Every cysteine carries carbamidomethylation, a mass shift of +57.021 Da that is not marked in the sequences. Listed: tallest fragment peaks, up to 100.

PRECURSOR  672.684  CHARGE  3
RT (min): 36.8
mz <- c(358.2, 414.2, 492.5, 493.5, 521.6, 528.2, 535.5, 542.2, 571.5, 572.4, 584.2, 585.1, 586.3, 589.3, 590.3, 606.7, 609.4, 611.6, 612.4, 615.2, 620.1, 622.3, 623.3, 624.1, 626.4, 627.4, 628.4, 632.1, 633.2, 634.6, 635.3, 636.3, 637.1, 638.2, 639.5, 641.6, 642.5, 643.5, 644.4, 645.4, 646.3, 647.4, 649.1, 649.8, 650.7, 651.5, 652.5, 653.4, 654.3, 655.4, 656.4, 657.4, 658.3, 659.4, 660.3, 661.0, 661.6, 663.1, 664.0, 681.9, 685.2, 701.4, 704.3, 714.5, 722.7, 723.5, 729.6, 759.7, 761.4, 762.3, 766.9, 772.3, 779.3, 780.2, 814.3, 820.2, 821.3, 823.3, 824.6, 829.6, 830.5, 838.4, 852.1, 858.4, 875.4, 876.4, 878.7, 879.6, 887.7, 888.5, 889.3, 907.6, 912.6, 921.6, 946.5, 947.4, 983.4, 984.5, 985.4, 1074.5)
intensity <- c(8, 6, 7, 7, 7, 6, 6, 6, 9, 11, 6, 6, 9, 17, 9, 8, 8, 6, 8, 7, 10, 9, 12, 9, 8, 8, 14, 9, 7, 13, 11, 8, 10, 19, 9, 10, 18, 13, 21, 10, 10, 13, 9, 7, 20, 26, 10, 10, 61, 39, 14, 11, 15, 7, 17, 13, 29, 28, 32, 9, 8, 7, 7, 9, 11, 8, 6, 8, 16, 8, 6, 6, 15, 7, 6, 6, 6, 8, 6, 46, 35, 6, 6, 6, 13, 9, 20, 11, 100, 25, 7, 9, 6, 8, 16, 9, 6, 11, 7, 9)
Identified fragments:
589.3  y5
704.3  y6 +D
761.4  y7 +G
875.4  y8 +N
946.5  y9 +A
1074.5  y10 +Q
658.3  y12^2 +KL
887.7  y16^2
358.2  b3 +NKD
701.4  b6 +TLE
571.5  b10^2
628.4  b11^2 +N
921.6  b17^2
858.4  y8-NH3
829.6  b7 or y15^2
590.3  y5+i
762.3  y7+i
876.4  y8+i
947.4  y9+i
Top candidate: NKDTLEKLQANGDSLVDR (99%)
Elemental formula: C83H142N26O32
Calculated monoisotopic mass: 2015.0283 Da
Share of listed intensity explained: 25%
Bonds covered: 10 of 17
Species: Mus musculus

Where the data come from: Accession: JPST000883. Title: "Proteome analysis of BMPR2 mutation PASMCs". Organism of origin: Mus musculus. Sample conditions: material: pulmonary artery smooth muscle cells; genotype: BMPR2 mutant, PERK conditional knockout; treatment: hypoxia. The proteins had been digested by trypsin. Analysis was carried out on Orbitrap Fusion ETD. MS2 resolution: low (0.5 m/z tolerance).